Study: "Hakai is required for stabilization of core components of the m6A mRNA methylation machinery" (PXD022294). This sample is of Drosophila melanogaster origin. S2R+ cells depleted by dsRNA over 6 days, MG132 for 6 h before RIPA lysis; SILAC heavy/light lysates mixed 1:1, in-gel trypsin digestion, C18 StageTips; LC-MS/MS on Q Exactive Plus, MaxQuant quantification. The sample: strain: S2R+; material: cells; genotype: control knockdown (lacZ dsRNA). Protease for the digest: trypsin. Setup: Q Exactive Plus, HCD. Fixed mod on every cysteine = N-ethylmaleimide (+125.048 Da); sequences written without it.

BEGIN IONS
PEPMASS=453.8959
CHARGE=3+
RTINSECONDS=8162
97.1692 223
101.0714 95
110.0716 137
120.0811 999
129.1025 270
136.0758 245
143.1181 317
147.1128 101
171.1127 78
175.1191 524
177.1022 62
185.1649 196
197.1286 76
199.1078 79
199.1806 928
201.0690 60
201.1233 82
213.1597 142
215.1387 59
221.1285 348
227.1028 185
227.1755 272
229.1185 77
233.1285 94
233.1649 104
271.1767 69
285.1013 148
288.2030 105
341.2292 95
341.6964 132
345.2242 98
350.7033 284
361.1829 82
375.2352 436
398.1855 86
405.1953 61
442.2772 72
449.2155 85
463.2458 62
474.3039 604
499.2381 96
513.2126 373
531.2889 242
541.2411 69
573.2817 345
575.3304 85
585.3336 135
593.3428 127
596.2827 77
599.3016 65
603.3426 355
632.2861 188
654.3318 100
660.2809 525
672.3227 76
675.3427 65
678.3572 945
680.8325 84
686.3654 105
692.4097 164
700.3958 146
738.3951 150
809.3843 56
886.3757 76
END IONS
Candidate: M(ox)HLDFPEVSLR
Reliability: confident
Other possibilities: none close
Calculated monoisotopic mass: 1358.6653 Da
Bonds covered: 9 of 10
Protein match: Muscle-specific protein 300 kDa, isoform G (Msp300, M9MRJ4)
Position in protein: 2416-2426
Observed mass: 1358.666 Da
Order taken from the database: M1-H2
Peak labels: {"Imm-H": 110.0716, "Imm-F": 120.0811, "y1": 175.1191, "internal PE-CO": 199.1078, "internal SL": 201.1233, "internal PE": 227.1028, "internal LD": 229.1185, "y2-NH3": 271.1767, "b2": 285.1013, "y2": 288.2030, "y6-H2O^2+": 341.6964, "y6^2+": 350.7033, "y3": 375.2352, "b3": 398.1855, "b4-CH4SO": 449.2155, "y4": 474.3039, "b4": 513.2126, "y5-H2O": 585.3336, "b5-CH4SO": 596.2827, "y5": 603.3426, "a5": 632.2861, "b5": 660.2809, "y6": 700.3958, "b7": 886.3757}